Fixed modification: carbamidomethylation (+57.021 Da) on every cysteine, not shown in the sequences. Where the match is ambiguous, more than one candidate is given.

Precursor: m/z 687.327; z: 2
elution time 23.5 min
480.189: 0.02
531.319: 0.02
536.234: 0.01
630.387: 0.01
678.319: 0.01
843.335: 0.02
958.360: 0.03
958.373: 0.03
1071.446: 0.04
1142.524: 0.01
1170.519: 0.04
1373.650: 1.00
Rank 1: SRY(+79.97)EQVDLVGK - fairly high, 85%
PTMs: phosphorylation on Y3; Formula: C56H93N16O22P; Matched intensity: 97%; Cleavages seen: 5 of 10; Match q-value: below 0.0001; Source protein: ATP-dependent RNA helicase DDX50 (DDX50, Q9BQ39); Position in protein: 343-353; Organism: Homo sapiens; Precursor neutral mass: 1372.639 Da; Order not fixed by the main ion series: S1-Q5, G10-K11
Assigned peaks: 531.319 = y5, 536.234 = b8++, 630.387 = y6, 678.319 = prec-H2O++, 843.335 = b6, 958.373 = b7, 1071.446 = b8, 1142.524 = a9, 1170.519 = b9, 1373.650 = prec

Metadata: The sample under study is from Homo sapiens. Recorded for this sample: strain: HEK293T; material: cell lysate; extract: TiO2 phosphopeptide enrichment. Proteins were proteolysed with trypsin.